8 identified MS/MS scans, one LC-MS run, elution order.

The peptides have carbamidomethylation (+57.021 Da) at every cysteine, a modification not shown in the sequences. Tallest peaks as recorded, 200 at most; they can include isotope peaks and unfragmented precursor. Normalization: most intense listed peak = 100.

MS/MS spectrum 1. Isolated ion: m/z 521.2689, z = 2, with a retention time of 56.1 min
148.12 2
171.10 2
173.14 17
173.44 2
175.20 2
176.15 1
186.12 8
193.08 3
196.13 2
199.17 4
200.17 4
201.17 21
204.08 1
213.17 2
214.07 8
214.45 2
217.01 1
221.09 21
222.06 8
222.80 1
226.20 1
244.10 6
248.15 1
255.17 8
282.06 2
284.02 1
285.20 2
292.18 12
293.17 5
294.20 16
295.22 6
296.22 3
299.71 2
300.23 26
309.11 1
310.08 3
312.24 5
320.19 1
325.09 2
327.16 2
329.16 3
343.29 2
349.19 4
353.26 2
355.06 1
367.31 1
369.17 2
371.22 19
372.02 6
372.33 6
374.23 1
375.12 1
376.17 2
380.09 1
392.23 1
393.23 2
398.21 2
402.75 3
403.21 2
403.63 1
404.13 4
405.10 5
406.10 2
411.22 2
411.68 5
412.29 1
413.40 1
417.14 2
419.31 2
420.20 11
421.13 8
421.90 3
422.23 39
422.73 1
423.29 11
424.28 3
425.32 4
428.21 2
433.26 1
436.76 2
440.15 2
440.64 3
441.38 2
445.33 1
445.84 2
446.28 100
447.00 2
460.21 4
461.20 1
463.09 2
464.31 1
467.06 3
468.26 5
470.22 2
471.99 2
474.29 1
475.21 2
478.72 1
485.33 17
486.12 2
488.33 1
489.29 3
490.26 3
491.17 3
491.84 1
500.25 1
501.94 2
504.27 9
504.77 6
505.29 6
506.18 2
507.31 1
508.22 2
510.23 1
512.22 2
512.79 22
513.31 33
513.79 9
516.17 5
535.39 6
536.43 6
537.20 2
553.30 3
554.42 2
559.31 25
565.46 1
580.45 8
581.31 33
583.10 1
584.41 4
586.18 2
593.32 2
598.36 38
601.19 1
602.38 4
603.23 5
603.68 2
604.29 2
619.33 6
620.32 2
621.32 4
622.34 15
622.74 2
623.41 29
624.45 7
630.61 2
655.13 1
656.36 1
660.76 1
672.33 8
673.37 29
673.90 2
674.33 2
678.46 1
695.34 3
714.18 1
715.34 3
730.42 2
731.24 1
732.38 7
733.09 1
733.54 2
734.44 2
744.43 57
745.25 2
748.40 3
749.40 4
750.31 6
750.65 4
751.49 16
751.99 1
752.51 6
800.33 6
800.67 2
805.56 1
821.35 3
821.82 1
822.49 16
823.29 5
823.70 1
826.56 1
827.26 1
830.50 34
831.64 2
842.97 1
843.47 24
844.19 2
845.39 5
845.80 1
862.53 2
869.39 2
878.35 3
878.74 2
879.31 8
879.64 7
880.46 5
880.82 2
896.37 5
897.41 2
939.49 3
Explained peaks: 193.08 = a2, 221.09 = b2, 292.18 = b3, 294.20 = y2, 403.21 = b4-NH3, 420.20 = b4, 422.23 = y3, 489.29 = b5-H2O, 535.39 = y4, 602.38 = b6-H2O, 622.34 = y5, 732.38 = y6-H2O, 748.40 = b7
Peptide call: YGAQSIQFK (90%)
Formula: C48H72N12O14
Backbone bonds with an ion: 6 of 8
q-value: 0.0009
Protein: pyruvate carboxylase (AB1Y20_022075, A0AB34JG84)
Residues: 1057-1065

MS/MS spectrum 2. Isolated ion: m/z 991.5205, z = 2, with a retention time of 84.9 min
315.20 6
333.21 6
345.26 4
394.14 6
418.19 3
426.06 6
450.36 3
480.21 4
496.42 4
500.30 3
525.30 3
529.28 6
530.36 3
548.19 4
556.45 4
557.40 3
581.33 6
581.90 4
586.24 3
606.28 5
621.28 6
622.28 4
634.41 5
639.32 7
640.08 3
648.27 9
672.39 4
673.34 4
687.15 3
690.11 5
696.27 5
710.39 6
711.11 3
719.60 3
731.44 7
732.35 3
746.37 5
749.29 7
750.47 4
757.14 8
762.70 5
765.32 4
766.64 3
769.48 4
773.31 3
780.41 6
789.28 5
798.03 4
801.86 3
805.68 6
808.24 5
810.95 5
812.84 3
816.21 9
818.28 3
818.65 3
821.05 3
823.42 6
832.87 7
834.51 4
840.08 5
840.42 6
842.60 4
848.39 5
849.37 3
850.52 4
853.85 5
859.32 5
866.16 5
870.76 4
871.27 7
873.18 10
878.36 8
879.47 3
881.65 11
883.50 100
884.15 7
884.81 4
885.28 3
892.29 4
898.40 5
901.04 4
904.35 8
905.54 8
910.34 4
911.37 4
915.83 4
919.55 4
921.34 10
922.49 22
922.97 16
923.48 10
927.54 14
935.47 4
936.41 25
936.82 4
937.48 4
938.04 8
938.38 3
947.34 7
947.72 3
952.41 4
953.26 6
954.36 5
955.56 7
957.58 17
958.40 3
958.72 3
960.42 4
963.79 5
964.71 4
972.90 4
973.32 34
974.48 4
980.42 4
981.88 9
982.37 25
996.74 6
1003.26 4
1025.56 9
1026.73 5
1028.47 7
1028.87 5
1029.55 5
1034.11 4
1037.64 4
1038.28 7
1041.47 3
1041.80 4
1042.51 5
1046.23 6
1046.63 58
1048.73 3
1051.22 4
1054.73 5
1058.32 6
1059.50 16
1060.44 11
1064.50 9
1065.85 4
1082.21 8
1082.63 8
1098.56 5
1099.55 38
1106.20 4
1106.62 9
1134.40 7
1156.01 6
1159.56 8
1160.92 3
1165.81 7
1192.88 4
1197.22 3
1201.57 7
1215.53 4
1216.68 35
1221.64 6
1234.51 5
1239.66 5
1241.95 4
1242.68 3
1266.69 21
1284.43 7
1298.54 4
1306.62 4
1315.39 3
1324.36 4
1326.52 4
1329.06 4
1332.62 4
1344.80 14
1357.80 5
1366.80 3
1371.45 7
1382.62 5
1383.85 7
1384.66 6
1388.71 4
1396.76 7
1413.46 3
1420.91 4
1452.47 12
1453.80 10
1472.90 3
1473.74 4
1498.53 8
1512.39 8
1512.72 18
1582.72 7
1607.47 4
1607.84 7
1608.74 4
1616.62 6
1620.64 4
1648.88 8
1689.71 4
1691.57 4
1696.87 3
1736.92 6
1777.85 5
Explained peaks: 345.26 = y3, 529.28 = y5, 621.28 = b6-NH3, 749.29 = b7-NH3, 750.47 = b7-NH3 isotope, 757.14 = y14++, 823.42 = b8, 883.50 = y8, 936.41 = b9, 982.37 = precursor-H2O++, 1046.63 = y9, 1099.55 = b10, 1159.56 = y10, 1216.68 = y11, 1306.62 = b12-H2O, 1344.80 = y12, 1453.80 = b13, 1512.72 = y14, 1736.92 = b16
Peptide call: LQNNPAQGLYPQEALVAR (99%)
Formula: C87H140N26O27
Backbone bonds with an ion: 9 of 17
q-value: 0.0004
Protein: Peptidase M20 dimerisation domain-containing protein (AB1Y20_004165, A0AB34J9Q2)
Residues: 25-42

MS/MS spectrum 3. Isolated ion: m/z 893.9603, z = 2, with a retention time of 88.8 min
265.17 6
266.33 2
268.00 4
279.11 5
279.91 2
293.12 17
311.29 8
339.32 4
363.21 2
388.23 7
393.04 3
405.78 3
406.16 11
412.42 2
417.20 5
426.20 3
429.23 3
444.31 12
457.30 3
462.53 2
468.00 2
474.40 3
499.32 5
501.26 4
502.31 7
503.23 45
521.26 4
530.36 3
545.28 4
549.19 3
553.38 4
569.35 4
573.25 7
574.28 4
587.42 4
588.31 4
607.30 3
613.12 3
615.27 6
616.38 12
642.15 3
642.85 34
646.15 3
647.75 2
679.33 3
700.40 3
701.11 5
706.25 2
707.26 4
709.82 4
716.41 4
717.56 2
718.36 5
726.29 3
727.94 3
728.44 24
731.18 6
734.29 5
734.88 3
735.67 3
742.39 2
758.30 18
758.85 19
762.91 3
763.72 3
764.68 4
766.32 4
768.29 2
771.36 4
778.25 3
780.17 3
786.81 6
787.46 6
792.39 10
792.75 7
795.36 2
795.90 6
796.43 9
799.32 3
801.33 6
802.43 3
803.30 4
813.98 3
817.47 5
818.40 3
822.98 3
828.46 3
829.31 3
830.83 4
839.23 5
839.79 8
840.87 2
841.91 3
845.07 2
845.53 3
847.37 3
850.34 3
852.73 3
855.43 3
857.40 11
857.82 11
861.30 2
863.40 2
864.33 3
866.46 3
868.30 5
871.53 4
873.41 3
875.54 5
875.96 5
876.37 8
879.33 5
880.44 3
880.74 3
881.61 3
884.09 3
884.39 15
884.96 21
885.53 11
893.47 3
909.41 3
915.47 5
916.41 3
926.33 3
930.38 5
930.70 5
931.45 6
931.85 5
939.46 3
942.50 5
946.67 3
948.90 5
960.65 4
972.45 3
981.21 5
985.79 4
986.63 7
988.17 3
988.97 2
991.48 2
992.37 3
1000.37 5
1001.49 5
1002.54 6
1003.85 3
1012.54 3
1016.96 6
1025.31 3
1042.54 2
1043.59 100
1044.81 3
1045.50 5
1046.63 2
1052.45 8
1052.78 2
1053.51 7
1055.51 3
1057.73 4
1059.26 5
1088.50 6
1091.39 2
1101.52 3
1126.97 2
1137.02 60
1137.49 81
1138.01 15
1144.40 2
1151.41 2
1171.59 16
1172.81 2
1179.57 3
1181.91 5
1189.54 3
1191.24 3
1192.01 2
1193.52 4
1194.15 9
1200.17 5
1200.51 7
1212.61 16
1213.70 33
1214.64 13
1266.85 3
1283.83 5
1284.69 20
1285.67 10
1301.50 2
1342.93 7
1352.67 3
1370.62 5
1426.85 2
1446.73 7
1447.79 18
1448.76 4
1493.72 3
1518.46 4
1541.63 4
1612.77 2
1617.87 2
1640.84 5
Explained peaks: 388.23 = b3, 417.20 = y4, 503.23 = b4, 530.36 = y5, 588.31 = a5, 616.38 = b5, 642.85 = y12++, 716.41 = a6, 728.44 = y7, 801.33 = b7, 802.43 = b7 isotope, 857.40 = y8, 884.96 = precursor-H2O++, 930.38 = b8, 986.63 = y9, 1043.59 = y10, 1171.59 = y11, 1284.69 = y12, 1285.67 = y12 isotope, 1352.67 = b12-H2O, 1370.62 = b12, 1640.84 = b15
Peptide call: (-17.03)-QLYDLKGEEPTINGVK (99%)
Formula: C80H127N19O27
Backbone bonds with an ion: 10 of 15
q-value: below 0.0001
Protein: V-type proton ATPase subunit C (AB1Y20_008614, A0AB34ITP9)
Residues: 75-90

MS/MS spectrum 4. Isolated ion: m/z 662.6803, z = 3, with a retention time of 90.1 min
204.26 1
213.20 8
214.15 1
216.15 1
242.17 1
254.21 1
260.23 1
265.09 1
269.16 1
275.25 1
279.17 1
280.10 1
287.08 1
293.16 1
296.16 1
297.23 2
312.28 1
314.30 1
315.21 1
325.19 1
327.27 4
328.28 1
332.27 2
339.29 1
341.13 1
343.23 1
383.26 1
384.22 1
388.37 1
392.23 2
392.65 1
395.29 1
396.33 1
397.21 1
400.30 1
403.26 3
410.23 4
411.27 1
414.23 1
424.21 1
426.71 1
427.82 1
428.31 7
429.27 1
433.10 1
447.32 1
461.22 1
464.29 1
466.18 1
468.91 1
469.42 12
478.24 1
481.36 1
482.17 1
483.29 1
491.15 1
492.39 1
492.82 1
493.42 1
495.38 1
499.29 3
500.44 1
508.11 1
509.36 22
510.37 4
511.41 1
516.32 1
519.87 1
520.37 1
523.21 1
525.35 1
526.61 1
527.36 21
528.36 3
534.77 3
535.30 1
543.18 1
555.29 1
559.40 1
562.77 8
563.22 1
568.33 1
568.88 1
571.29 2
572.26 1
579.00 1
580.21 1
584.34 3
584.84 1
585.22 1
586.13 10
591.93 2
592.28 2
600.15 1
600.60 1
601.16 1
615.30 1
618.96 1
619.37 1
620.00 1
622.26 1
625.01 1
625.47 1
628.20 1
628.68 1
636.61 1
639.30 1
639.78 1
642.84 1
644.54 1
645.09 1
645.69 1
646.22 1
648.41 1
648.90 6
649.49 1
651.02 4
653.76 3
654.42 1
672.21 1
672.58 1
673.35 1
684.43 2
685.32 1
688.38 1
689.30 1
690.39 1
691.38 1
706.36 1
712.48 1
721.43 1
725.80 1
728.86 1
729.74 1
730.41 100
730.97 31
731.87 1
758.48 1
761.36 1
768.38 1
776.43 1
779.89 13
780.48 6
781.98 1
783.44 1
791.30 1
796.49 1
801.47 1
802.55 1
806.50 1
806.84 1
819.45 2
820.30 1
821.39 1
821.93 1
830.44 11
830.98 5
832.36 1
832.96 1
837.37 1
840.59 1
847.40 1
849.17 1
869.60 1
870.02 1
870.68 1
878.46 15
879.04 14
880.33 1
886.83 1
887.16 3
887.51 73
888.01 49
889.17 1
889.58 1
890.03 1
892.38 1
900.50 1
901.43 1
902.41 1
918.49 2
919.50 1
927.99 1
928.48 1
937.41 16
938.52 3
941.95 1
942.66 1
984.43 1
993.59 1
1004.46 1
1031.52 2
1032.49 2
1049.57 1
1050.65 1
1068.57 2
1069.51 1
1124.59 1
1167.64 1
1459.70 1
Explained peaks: 213.20 = b2, 327.27 = b3, 428.31 = b4, 429.27 = b4 isotope, 469.42 = y9++, 499.29 = a5, 509.36 = b5-H2O, 527.36 = b5, 528.36 = b5 isotope, 534.77 = y10++, 584.34 = y11++, 586.13 = y16-H2O+++, 592.28 = y16+++, 648.90 = y12++, 684.43 = y6, 685.32 = y6 isotope, 730.41 = y13++, 779.89 = y14++, 830.44 = y15++, 878.46 = y16-H2O++, 887.51 = y16++, 918.49 = b8, 919.50 = b8 isotope, 937.41 = y9 or y17++, 1031.52 = b9-H2O, 1032.49 = b9-H2O isotope
Peptide call: LVNTVYEVMPGVLTEHGK (99%)
Formula: C89H144N22O27S
Backbone bonds with an ion: 9 of 17
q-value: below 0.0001
Protein: Citrate synthase (AB1Y20_017497, A0AB34JKF2)
Residues: 381-398

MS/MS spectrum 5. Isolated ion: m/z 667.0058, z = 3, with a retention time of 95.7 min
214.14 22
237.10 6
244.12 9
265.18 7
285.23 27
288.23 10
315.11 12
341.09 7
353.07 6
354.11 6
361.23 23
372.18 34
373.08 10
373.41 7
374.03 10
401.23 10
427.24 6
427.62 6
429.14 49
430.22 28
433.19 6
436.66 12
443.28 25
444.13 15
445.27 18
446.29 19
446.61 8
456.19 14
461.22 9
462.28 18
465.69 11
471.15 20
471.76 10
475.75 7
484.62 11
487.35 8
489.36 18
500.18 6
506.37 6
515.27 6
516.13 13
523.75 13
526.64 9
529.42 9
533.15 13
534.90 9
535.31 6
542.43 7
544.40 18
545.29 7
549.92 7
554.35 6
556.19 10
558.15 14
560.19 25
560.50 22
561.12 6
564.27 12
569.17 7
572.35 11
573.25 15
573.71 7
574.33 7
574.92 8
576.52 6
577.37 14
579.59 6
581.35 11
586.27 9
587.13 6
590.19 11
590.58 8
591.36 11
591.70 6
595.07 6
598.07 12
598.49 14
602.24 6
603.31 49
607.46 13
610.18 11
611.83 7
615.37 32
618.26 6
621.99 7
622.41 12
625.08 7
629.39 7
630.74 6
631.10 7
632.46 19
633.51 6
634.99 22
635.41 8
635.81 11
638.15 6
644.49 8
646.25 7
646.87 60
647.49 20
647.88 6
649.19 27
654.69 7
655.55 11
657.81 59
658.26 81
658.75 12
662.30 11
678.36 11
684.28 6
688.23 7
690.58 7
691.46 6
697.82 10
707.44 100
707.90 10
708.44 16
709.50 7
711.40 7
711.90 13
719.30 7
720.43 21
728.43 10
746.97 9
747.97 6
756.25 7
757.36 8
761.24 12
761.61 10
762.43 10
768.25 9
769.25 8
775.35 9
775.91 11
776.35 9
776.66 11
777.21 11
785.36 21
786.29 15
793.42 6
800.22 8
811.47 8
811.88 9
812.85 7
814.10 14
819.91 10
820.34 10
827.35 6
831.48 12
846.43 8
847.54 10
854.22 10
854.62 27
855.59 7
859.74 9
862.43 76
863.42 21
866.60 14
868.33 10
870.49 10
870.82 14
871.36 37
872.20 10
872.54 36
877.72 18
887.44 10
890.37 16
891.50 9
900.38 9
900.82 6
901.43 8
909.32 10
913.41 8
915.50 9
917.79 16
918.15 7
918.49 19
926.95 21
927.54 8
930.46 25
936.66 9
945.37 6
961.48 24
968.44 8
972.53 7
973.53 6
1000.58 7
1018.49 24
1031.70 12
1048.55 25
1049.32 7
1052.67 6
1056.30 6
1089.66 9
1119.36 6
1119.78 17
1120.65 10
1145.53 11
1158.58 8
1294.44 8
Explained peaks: 361.23 = y3, 489.36 = y4, 535.31 = y9++, 560.50 = y5, 573.25 = b11++, 629.39 = b6, 646.87 = b12++, 707.44 = y6, 720.43 = b13++ or y13-H2O++, 793.42 = y14++, 819.91 = b15++, 831.48 = b8, 854.62 = y7, 855.59 = y7 isotope, 870.49 = b16++, 926.95 = b17++ or y17-H2O++, 930.46 = b9, 968.44 = y8, 1145.53 = b11
Peptide call: KGDLQSSDVTNFFAQTIK (99%)
Formula: C88H139N23O30
Backbone bonds with an ion: 11 of 17
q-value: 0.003
Protein: Uncharacterized protein (AB1Y20_001536, A0AB34KCB0)
Residues: 111-128

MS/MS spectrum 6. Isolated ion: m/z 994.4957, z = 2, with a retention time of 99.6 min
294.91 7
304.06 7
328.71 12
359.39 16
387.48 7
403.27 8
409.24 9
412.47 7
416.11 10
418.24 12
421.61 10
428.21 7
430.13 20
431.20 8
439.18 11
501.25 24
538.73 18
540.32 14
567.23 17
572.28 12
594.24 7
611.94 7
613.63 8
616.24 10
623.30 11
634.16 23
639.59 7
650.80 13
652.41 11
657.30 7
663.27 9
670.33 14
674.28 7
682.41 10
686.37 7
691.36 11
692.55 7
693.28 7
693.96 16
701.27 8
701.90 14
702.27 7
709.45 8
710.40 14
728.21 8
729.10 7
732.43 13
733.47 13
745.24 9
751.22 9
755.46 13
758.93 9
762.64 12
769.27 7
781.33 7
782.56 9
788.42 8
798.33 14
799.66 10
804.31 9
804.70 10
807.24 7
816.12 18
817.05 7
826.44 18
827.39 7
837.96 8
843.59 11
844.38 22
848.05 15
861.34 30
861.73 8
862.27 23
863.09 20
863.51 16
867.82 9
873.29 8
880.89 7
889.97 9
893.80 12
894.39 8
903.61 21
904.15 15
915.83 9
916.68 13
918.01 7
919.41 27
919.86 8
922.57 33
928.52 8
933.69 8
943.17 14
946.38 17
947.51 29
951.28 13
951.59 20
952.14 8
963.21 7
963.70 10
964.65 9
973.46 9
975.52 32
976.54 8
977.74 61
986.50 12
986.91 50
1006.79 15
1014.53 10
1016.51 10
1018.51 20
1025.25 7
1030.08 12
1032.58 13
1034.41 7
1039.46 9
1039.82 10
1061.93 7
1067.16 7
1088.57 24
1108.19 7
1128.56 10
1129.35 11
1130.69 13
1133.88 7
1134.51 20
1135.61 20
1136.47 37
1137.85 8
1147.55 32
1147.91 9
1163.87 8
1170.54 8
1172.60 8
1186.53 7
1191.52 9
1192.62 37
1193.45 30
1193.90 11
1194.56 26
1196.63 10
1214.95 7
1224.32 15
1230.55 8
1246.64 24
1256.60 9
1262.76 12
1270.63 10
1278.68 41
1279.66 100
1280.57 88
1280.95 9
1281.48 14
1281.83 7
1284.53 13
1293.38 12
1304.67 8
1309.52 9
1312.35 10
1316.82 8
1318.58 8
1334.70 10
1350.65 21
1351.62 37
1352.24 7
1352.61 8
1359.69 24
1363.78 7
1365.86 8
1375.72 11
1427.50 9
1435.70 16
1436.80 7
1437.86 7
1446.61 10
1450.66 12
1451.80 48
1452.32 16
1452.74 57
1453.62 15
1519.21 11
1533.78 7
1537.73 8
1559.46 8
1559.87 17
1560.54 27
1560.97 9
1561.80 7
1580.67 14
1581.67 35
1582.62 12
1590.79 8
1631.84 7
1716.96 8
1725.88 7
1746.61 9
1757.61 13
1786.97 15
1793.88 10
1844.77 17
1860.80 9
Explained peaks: 359.39 = y3, 409.24 = b4, 430.13 = y4, 431.20 = y4 isotope, 501.25 = y5, 572.28 = y6, 682.41 = a7, 701.27 = y7, 710.40 = b7, 769.27 = a8, 844.38 = y8-NH3, 861.34 = y8, 1014.53 = b10, 1134.51 = y10, 1191.52 = y11, 1278.68 = y12, 1450.66 = y14
Peptide call: VPVLETASGCICEAAAIAR (90%)
Formula: C83H142N24O28S2
Backbone bonds with an ion: 12 of 18
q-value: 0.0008
Protein: Elongation factor 1-gamma (AB1Y20_011907, A0AB34IKR5)
Residues: 51-69

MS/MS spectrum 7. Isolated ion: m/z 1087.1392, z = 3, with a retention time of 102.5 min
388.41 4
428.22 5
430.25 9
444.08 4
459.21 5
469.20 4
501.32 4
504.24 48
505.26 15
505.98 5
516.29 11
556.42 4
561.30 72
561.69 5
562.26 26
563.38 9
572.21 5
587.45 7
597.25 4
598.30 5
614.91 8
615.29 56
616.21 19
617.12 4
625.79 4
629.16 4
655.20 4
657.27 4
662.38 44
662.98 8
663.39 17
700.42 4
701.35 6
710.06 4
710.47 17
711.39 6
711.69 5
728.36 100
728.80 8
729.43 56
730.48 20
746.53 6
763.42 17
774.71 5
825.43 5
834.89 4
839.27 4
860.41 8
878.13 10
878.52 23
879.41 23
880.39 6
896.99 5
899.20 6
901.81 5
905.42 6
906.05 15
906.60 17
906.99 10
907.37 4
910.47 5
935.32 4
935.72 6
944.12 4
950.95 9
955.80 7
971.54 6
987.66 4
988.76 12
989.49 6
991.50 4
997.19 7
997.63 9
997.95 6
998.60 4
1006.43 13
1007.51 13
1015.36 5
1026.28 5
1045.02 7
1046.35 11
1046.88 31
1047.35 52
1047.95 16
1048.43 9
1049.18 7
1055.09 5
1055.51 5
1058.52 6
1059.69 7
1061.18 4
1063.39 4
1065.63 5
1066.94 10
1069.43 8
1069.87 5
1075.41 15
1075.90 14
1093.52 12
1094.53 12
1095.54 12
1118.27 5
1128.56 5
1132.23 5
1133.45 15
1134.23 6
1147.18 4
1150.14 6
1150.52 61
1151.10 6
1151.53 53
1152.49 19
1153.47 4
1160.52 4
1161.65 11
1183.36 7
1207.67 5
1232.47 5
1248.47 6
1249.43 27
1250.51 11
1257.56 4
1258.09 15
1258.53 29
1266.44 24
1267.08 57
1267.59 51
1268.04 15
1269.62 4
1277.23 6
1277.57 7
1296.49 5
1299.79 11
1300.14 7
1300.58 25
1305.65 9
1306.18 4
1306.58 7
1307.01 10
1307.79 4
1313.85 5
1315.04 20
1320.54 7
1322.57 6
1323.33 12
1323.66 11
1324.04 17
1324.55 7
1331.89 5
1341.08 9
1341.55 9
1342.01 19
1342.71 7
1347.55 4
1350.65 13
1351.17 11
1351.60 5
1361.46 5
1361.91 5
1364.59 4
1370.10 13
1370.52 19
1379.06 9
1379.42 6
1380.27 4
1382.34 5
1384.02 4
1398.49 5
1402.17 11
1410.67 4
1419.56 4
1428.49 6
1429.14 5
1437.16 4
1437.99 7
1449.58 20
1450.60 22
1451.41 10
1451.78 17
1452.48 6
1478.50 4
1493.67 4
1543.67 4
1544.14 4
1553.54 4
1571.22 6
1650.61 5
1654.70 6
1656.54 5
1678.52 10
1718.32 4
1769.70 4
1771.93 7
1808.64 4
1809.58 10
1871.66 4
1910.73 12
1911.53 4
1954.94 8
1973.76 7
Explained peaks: 459.21 = b5, 504.24 = y4, 505.26 = y4 isotope, 516.29 = b6, 561.30 = y5, 597.25 = b7-H2O, 615.29 = b7, 616.21 = b7 isotope, 662.38 = y6, 728.36 = b8, 763.42 = y7, 825.43 = b9, 860.41 = y8-H2O, 878.52 = y8, 906.05 = y17++, 1006.43 = y9, 1093.52 = y10, 1133.45 = y11-NH3, 1150.52 = y11, 1160.52 = b12, 1266.44 = y23++, 1299.79 = b25++, 1320.54 = b13, 1323.33 = y24++, 1341.08 = b26-H2O++, 1350.65 = y13, 1379.06 = b27++, 1449.58 = b14, 1450.60 = b14 isotope
Peptide call: ACGVAGVLPGDYCEPMMTTVGSQDTTGPMTR (99%)
Formula: C133H215N37O48S5
Backbone bonds with an ion: 17 of 30
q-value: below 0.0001
Protein: Aconitate hydratase B (AB1Y20_016560, A0AB34IB11)
Residues: 417-447

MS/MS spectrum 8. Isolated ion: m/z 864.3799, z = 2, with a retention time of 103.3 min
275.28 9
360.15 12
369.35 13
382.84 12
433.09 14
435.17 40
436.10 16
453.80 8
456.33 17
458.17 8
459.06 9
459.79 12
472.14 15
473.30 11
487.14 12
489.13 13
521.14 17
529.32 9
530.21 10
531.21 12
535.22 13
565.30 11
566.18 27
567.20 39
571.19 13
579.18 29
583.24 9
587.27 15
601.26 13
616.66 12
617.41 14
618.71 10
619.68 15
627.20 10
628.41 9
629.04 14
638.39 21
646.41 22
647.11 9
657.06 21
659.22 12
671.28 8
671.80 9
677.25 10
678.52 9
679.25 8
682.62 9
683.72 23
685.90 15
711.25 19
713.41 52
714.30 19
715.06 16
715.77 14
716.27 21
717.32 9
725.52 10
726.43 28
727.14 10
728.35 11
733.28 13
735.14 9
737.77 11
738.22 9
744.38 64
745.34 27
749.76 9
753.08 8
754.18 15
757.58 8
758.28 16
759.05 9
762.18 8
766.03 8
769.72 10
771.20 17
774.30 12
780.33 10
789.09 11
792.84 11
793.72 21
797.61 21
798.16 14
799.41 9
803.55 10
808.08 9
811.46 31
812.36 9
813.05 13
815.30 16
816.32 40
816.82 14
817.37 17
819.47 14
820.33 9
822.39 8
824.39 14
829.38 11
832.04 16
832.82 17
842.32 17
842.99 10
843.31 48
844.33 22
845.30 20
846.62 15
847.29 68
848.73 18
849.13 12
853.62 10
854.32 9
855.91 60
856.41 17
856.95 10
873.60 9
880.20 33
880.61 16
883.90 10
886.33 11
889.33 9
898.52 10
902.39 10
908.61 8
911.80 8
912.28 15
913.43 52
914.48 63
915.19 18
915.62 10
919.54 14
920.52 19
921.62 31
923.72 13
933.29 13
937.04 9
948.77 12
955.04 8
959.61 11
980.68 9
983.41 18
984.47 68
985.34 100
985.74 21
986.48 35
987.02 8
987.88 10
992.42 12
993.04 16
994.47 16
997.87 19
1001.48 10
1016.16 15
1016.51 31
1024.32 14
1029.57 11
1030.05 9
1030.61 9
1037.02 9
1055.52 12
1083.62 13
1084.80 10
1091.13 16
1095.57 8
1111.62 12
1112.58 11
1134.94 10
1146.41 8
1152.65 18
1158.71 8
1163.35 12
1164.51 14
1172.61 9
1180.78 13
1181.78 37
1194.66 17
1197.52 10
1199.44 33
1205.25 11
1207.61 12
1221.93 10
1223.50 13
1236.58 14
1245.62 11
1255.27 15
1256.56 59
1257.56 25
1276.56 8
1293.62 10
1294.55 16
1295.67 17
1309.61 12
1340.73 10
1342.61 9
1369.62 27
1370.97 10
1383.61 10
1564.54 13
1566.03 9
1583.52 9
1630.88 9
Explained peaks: 275.28 = y2, 360.15 = b3, 435.17 = y3, 436.10 = y3 isotope, 473.30 = b4, 530.21 = b5, 566.18 = y4, 713.41 = y5, 714.30 = y5 isotope, 744.38 = b7, 745.34 = b7 isotope, 824.39 = y6-H2O, 842.32 = y6, 913.43 = y7, 984.47 = y8, 1083.62 = y9, 1084.80 = y9 isotope, 1293.62 = b12
Peptide call: TEELGDVAAEFMCQK (99%)
Formula: C72H114N18O27S2
Backbone bonds with an ion: 11 of 14
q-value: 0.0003
Protein: leucine--tRNA ligase (AB1Y20_009959, A0AB34K324)
Residues: 537-551

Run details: organism=Prymnesium parvum. The peptides result from digestion with trypsin. Recorded with CID fragmentation (instrument: Orbitrap Fusion). Low-resolution MS/MS; allow 0.5 m/z on fragment masses.